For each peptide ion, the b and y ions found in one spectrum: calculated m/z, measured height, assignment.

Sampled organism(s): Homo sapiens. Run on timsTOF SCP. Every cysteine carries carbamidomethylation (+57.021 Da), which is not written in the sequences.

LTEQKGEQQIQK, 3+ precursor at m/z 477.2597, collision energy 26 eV
mass = 215.139; y = 37; id = b2
mass = 275.171; y = 50; id = y2
mass = 388.255; y = 31; id = y3
mass = 479.769; y = 33; id = y8^2+
mass = 516.314; y = 29; id = y4
mass = 543.799; y = 31; id = y9^2+
mass = 600.335; y = 10; id = b5
mass = 608.320; y = 46; id = y10^2+
mass = 642.333; y = 28; id = b11^2+
mass = 644.373; y = 39; id = y5
mass = 658.844; y = 100; id = y11^2+
mass = 830.437; y = 33; id = y7
mass = 914.458; y = 27; id = b8
mass = 958.532; y = 39; id = y8
mass = 1086.590; y = 22; id = y9

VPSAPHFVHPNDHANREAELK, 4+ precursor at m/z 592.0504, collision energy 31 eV
mass = 284.160; y = 96; id = b3
mass = 534.283; y = 79; id = y9^2+
mass = 591.797; y = 85; id = y10^2+
mass = 592.304; y = 37; id = b11^2+
mass = 697.345; y = 75; id = y12^2+
mass = 736.378; y = 71; id = b7
mass = 745.420; y = 44; id = y6
mass = 765.874; y = 83; id = y13^2+
mass = 815.408; y = 63; id = y14^2+
mass = 859.463; y = 100; id = y7
mass = 888.938; y = 63; id = b16^2+
mass = 930.500; y = 54; id = y8
mass = 1005.998; y = 14; id = y17^2+
mass = 1298.628; y = 6; id = b12

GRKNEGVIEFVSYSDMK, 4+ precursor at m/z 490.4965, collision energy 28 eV
mass = 278.153; y = 55; id = y2
mass = 371.204; y = 100; id = b7^2+
mass = 393.180; y = 58; id = y3
mass = 427.746; y = 37; id = b8^2+
mass = 480.212; y = 53; id = y4
mass = 492.267; y = 40; id = b9^2+
mass = 643.276; y = 40; id = y5
mass = 730.308; y = 48; id = y6
mass = 741.400; y = 12; id = b7
mass = 752.355; y = 57; id = y13^2+

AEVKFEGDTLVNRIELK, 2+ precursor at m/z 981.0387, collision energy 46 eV
mass = 428.250; y = 33; id = b4
mass = 575.319; y = 78; id = b5
mass = 658.425; y = 25; id = y5
mass = 704.361; y = 49; id = b6
mass = 761.383; y = 100; id = b7
mass = 772.468; y = 98; id = y6
mass = 871.536; y = 95; id = y7
mass = 876.410; y = 54; id = b8
mass = 1386.759; y = 84; id = y12

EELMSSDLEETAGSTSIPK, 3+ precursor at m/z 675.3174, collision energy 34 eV
mass = 244.166; y = 38; id = y2
mass = 259.092; y = 39; id = b2
mass = 357.250; y = 46; id = y3
mass = 372.177; y = 52; id = b3
mass = 503.217; y = 31; id = b4
mass = 590.249; y = 48; id = b5
mass = 632.361; y = 60; id = y6
mass = 677.281; y = 52; id = b6
mass = 689.383; y = 36; id = y7
mass = 717.852; y = 37; id = y14^2+
mass = 760.420; y = 64; id = y8
mass = 792.308; y = 10; id = b7
mass = 861.468; y = 100; id = y9
mass = 905.392; y = 29; id = b8
mass = 990.510; y = 26; id = y10
mass = 1232.637; y = 4; id = y12

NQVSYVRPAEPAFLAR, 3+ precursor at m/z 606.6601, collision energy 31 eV
mass = 342.177; y = 65; id = b3
mass = 359.240; y = 33; id = y3
mass = 402.224; y = 29; id = y7^2+
mass = 506.309; y = 39; id = y4
mass = 564.320; y = 61; id = y10^2+
mass = 577.346; y = 47; id = y5
mass = 613.854; y = 47; id = y11^2+
mass = 674.398; y = 30; id = y6
mass = 695.385; y = 62; id = y12^2+
mass = 738.902; y = 100; id = y13^2+
mass = 788.436; y = 69; id = y14^2+
mass = 803.441; y = 46; id = y7
mass = 874.478; y = 57; id = y8
mass = 971.531; y = 26; id = y9